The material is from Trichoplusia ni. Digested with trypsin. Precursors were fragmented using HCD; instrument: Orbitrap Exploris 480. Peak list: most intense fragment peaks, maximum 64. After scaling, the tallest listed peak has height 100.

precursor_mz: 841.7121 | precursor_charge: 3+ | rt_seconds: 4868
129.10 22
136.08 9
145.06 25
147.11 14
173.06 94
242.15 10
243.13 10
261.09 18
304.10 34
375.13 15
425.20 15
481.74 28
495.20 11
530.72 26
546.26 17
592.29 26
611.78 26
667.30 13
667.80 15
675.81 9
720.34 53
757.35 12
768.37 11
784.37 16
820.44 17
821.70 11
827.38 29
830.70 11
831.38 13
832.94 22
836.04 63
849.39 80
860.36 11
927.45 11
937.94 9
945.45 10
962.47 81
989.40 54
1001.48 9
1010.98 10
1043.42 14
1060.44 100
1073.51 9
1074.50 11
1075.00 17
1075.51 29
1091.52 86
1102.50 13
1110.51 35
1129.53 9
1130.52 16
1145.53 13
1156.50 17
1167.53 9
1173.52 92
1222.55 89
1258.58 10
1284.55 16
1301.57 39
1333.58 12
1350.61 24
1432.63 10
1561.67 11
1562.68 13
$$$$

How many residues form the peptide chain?
The peptide has 20 residues.

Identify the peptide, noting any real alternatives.
[+43.0058]-EMAEERAEALQMELEQC[+57.0215]REK
How sure: 0.90

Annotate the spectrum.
[(129.10, "y1-H2O+"), (145.06, "a1+"), (147.11, "y1+"), (173.06, "b1+"), (242.15, "LQ internal"), (243.13, "EL internal"), (261.09, "ME internal"), (304.10, "b2+"), (375.13, "b3+"), (425.20, "y6++"), (481.74, "y7++"), (495.20, "b8++"), (530.72, "b9++"), (546.26, "y8++"), (592.29, "y4+"), (611.78, "y9++"), (667.30, "y10-NH3++"), (667.80, "y10-NH3++ iso1"), (675.81, "y10++"), (720.34, "y5+"), (784.37, "y19+++"), (831.38, "y6-H2O+"), (836.04, "precursor-NH3+++"), (849.39, "y6+"), (860.36, "b7+"), (945.45, "y7-NH3+"), (962.47, "y7+"), (989.40, "b8+"), (1001.48, "y16-H2O++"), (1043.42, "b9-NH3+"), (1060.44, "b9+"), (1073.51, "y8-H2O+"), (1074.50, "y8-NH3+"), (1075.00, "y17++"), (1075.51, "y17++ iso1"), (1091.52, "y8+"), (1110.51, "y18++"), (1145.53, "a10+"), (1156.50, "b10-NH3+"), (1167.53, "y19-NH3++"), (1173.52, "b10+"), (1222.55, "y9+"), (1284.55, "b11-NH3+"), (1301.57, "b11+"), (1333.58, "y10-NH3+"), (1350.61, "y10+"), (1561.67, "b13+"), (1562.68, "b13+ iso1")]